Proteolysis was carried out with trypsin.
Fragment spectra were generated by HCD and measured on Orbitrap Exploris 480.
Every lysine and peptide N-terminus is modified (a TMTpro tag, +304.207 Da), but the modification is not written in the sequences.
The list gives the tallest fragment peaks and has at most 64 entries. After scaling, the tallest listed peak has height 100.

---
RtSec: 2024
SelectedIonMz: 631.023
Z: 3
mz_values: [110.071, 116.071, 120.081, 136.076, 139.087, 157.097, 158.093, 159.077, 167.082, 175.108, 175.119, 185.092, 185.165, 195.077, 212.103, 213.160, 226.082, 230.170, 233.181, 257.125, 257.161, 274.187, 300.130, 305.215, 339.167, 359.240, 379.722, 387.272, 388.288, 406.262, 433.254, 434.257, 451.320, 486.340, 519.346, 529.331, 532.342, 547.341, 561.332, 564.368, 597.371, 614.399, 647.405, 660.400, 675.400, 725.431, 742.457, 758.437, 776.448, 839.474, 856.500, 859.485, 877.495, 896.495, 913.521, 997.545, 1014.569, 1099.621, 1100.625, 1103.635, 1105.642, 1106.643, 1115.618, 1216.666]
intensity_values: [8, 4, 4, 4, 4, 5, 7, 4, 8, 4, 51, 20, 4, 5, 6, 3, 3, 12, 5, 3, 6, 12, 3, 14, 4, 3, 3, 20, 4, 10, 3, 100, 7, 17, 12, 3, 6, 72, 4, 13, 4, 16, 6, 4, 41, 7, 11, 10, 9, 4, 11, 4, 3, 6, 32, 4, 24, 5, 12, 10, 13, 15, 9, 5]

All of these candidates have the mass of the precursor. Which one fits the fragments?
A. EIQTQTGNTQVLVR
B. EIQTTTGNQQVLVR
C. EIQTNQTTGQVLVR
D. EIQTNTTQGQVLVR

Choose B, EIQTTTGNQQVLVR.

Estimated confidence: firm
Ion assignments: 175.119 y1, 274.187 y2, 387.272 y3, 486.340 y4, 614.399 y5, 742.457 y6, 856.500 y7, 913.521 y8, 1014.569 y9, 1115.618 y10, 1216.666 y11, 434.257 b1, 547.341 b2, 675.400 b3, 776.448 b4, 877.495 b5, 158.093 y1-NH3, 257.161 y2-NH3, 597.371 y5-NH3, 725.431 y6-NH3, 839.474 y7-NH3, 896.495 y8-NH3, 997.545 y9-NH3, 529.331 b2-H2O, 758.437 b4-H2O, 859.485 b5-H2O, 406.262 a1, 519.346 a2, 647.405 a3, 159.077 int. TG, 185.165 int. VL-CO, 213.160 int. VL, 257.125 int. QQ, 300.130 int. GNQ, 305.215 whole tag